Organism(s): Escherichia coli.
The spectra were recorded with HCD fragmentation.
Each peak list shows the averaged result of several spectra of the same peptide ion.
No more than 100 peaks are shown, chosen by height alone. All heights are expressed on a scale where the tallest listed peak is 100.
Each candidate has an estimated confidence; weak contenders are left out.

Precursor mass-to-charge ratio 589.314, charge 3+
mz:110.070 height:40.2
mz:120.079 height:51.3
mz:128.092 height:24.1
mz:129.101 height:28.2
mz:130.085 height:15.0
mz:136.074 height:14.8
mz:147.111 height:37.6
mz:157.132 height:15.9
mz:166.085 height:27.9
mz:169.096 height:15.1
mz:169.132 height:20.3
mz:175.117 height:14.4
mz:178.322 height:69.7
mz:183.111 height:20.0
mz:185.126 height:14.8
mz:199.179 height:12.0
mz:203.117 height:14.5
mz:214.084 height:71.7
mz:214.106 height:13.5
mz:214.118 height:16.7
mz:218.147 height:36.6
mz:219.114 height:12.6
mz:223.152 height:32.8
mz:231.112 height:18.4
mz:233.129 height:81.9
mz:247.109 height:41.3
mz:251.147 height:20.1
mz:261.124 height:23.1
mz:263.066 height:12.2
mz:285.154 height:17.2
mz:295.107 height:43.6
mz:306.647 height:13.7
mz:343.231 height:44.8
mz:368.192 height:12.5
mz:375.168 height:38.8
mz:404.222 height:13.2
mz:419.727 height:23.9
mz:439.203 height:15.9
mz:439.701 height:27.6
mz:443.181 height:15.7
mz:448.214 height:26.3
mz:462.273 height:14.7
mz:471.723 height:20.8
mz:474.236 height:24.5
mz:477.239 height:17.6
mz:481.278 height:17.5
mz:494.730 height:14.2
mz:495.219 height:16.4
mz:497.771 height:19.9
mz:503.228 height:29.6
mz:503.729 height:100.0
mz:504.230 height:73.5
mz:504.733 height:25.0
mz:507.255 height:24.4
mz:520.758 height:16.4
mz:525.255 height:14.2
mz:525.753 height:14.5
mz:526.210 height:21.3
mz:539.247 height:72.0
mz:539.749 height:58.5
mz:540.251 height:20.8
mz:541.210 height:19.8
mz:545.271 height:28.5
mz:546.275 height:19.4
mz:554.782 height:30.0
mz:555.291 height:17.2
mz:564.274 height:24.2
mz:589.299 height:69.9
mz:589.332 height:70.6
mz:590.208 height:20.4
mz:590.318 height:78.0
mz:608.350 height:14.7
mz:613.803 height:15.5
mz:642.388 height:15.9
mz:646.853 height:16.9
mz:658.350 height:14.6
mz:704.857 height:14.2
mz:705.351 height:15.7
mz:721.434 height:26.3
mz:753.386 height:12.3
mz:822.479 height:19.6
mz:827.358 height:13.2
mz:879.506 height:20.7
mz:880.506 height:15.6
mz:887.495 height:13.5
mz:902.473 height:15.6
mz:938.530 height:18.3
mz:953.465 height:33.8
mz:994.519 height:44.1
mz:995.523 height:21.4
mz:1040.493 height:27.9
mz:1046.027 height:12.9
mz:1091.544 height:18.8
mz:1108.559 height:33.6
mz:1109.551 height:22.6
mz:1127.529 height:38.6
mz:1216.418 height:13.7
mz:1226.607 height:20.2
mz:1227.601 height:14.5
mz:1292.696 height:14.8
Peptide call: M(ox)INVALNN(deam)GTLQHPVK
Confidence: 0.99
Runners-up: n/a
Molecular formula: C76H128N22O24S
Matched intensity: 30%
Backbone bonds with an ion: 12 of 15
Peaks accounted for: 147.111 [y1] | 343.231 [y3] | 608.350 [y5] | 721.434 [y6] | 822.479 [y7] | 879.506 [y8] | 994.519 [y9] | 497.771 [y9++] | 1108.559 [y10] | 554.782 [y10++] | 1292.696 [y12] | 646.853 [y12++] | 753.386 [y14++] | 261.124 [b2] | 375.168 [b3] | 474.236 [b4] | 545.271 [b5] | 658.350 [b6] | 129.101 [y1-H2O] | 130.085 [y1-NH3] | 462.273 [y4-H2O] | 1091.544 [y10-NH3] | 481.278 [b5-CH4SO] | 233.129 [a2] | 285.154 [internal NVA] | 110.070 [imm. H] | 546.275 [b5 isotope] | 555.291 [y10++ isotope] | 880.506 [y8 isotope] | 995.523 [y9 isotope] | 1109.551 [y10 isotope]